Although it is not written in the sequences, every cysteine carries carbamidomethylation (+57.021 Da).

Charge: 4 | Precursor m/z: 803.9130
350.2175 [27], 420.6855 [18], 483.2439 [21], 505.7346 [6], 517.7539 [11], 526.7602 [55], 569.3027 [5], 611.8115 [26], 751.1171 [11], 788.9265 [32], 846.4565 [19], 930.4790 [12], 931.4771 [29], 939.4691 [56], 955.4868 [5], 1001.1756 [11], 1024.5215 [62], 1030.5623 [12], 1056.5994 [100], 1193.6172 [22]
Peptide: VIHVYTHDSIGLGEDGPTHQPIEQLTSLR
Estimated confidence: 90%
Other possibilities: none
Modified residues: none
Error: -1.0 ppm
Matched intensity: 72%
From protein: Transketolase (tktA, Q88D62)
Protein positions: 455-483
Organism: Pseudomonas putida
Precursor neutral mass: 3211.623 Da
Order not fixed by the main ion series: V1-H3, V4-D8, G13-D15, G16-Q20, P21-R29
Peaks accounted for:
| m/z | ion |
|---|---|
| 1056.60 | y(9) |
| 1024.52 | y(19)^2+ |
| 939.47 | y(17)^2+ |
| 526.76 | b(9)^2+ |
| 788.93 | y(14)^2+ |
| 350.22 | b(3) |
| 611.81 | b(11)^2+ |
| 483.24 | b(8)^2+ |
| 517.75 | b(9)-18^2+ |

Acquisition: The sample was prepared from Pseudomonas putida KT2440. Conditions of this sample: strain: PaW85 (KT2440 isogenic); material: whole cells; genotype: rluA deletion; medium: M9 glucose + casamino acids; time: mid-log phase. The sample was digested using trypsin. What were the spectra measured on? LTQ Orbitrap XL.